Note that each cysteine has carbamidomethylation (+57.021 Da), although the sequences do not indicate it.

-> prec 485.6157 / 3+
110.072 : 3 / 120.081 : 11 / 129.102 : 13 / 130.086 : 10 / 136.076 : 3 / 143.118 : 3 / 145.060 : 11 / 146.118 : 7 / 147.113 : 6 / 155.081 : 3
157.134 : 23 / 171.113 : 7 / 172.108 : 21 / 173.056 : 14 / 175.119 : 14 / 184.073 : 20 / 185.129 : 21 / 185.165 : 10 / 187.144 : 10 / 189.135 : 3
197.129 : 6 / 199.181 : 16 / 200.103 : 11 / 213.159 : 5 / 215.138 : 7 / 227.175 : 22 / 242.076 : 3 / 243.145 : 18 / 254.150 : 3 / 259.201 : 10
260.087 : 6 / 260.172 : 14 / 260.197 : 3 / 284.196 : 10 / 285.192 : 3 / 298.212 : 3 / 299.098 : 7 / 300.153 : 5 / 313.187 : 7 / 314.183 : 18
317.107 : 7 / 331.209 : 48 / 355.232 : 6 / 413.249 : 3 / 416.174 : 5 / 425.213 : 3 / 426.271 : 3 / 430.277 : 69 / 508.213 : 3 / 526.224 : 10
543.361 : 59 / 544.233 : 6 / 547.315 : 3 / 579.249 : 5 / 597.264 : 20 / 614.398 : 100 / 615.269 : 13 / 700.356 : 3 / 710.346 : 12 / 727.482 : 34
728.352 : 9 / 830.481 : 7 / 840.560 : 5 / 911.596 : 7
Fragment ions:
- y1 +R(me), 189.135
- y2 +A, 260.172
- y3 +A, 331.209
- y4 +V, 430.277
- y5 +L, 543.361
- y6 +A, 614.398
- y7 +I, 727.482
- y8 +L, 840.560
- y9 +A, 911.596
- b2 +DG, 173.056
- b3 +S, 260.087
- b4 +G, 317.107
- b5 +V, 416.174
- b7 +GA, 544.233
- b8 +A, 615.269
- b9 +L, 728.352
- y1-NH3, 172.108
- y2-NH3, 243.145
- y3-NH3, 314.183
- y4-NH3, 413.249
- b3-H2O, 242.076
- b4-H2O, 299.098
- b7-H2O, 526.224
- b8-H2O, 597.264
- b9-H2O, 710.346
- a2, 145.060
- int(VA-CO), 143.118
- int(AL-CO), 157.134
- int(VA), 171.113
- int(AL), 185.129
- int(LV-CO), 185.165
- int(LI-CO), 199.181
- int(GAA), 200.103
- int(LV), 213.159
- int(LI), 227.175
- int(ALV), 284.196
- int(ALI), 298.212
- int(GAAL), 313.187
- int(ALVA), 355.232
First choice: DGSGVGAALIALVAAR(me)
Chance of being right: 85%
Could also be: something unlisted (prob. 15%)
Modifications: methylation on R16
Calculated monoisotopic mass: 1453.8253 Da
Mass error: -0.0 ppm
Matched intensity: 80%
Bond coverage: 13 of 15
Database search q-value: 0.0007
Measured neutral mass: 1453.825 Da
Order not fixed by the main ion series: D1-G2, G6-A7

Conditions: The sample was obtained from Neurospora crassa. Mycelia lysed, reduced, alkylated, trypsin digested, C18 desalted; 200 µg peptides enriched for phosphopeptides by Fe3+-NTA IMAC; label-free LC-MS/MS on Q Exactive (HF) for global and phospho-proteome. Conditions of this sample: strain: FGSC 2489; genotype: wild type; medium: Vogel's salts, pre-grown on 2% sucrose; treatment: glucomannodextrins; dose: 2 mM; time: 2 minute. Digestion of the proteins employed trypsin.